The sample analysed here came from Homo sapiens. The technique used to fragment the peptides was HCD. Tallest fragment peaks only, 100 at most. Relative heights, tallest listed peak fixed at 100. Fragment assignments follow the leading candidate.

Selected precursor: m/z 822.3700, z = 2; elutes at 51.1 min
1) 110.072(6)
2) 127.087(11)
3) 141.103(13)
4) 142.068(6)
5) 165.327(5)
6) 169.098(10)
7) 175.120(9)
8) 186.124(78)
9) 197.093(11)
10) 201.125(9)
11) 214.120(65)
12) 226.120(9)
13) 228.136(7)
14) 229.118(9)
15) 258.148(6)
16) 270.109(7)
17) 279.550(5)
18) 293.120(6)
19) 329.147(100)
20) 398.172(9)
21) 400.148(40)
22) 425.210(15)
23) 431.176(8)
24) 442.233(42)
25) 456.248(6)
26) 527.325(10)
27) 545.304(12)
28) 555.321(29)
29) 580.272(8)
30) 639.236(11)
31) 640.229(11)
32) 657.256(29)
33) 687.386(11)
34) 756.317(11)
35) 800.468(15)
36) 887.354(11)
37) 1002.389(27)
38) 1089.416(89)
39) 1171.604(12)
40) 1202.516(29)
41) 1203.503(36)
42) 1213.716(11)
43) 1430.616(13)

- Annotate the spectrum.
  y3 +HDE (400.148) | y5 +QE (657.256) | y6 +V (756.317) | y7 +M (887.354) | y8 +D (1002.389) | y9 +S (1089.416) | y10 +L (1202.516) | y12 +DL (1430.616) | b2 +NV (214.120) | b3 +D (329.147) | b4 +L (442.233) | b5 +L (555.321) | y5-H2O (639.236) | y5-NH3 (640.229) | b2-NH3 (197.093) | b4-NH3 (425.210) | a2 (186.124) | a5 (527.325) | internal LS (201.125) | internal VQ (228.136) | internal DL (229.118) | imm H (110.072)

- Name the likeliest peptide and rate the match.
  NVDLLSDMVQEHDE
Certainty: confident
Lower-ranked matches: none found

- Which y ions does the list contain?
  y3, y5, y6, y7, y8, y9, y10 and y12.

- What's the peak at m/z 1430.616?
  Assignment for m/z 1430.616: y12, i.e. the last 12 residues (DLLSDMVQEHDE), charge 1+.

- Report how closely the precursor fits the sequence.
  m/z calculated: 822.3645. Resulting error: +6.7 ppm.

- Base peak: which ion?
  The signal at m/z 329.147 is annotated b3: the first 3 residues (NVD), charge 1+.